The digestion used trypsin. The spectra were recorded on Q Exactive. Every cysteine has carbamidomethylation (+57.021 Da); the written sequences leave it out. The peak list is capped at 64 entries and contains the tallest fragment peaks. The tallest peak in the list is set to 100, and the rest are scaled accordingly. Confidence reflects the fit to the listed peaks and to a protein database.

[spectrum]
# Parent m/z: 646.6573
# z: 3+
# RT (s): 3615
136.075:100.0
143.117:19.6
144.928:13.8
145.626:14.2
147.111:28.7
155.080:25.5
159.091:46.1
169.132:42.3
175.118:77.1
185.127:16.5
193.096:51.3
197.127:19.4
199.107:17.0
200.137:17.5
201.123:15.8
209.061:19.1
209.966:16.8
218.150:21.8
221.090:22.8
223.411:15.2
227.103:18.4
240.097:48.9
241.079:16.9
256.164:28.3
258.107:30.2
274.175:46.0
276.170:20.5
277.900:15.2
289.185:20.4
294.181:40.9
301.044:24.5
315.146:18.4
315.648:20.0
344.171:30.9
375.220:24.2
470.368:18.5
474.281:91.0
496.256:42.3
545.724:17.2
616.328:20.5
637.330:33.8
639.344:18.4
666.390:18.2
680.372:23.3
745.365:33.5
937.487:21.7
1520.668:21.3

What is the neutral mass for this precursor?
Neutral mass = 3 × (m/z − 1.00728) = 1936.950 Da.

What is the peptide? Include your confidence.
KASESLEQQEQAIAMFK
Estimated confidence: 0.99

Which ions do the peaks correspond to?
147.111  y1
200.137  b2
276.170  y2-H2O
294.181  y2
496.256  y4
616.328  b6
680.372  y6
745.365  b7
937.487  y8

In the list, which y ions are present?
y1, y2, y4, y6 and y8.

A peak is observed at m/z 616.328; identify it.
The ion at m/z 616.328 is b6, corresponding to the first 6 residues (KASESL), charge 1+.

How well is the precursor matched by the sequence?
The error is -3.3 ppm relative to the theoretical m/z of 646.6594.

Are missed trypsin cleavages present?
Missed sites: 1, after K1.